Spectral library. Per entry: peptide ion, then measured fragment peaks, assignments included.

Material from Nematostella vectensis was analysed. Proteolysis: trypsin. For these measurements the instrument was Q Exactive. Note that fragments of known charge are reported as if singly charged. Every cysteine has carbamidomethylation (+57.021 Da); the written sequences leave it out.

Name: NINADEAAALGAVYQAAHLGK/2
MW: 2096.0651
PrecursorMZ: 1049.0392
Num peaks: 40
186.087 63 int NA
200.139 198 a(2)
204.134 59 y(2)
228.134 205 b(2)
317.218 77 y(3)
342.177 124 b(3)
413.213 119 b(4)
454.277 180 y(4)
525.314 104 y(5)
528.241 52 b(5)
596.351 137 y(6)
640.258 55 b(6)-NH3
657.282 80 b(6)
711.296 107 b(7)-NH3
724.411 82 y(7)
728.320 114 b(7)
782.330 90 b(8)-NH3
799.359 143 b(8)
836.340 55
853.368 108 b(9)-NH3
870.393 184 b(9)
887.472 304 y(8)
911.470 137
966.454 67 b(10)-NH3
983.483 117 b(10)
986.537 198 y(9)
1024.560 57
1057.578 206 y(10)
1095.598 73
1114.599 999 y(11)
1227.684 521 y(12)
1298.721 552 y(13)
1369.759 416 y(14)
1440.793 287 y(15)
1569.839 135 y(16)
1684.868 156 y(17)
1755.897 89 y(18)
1869.938 149 y(19)
2080.039 105
2097.072 618 parent
Reliability: 0.99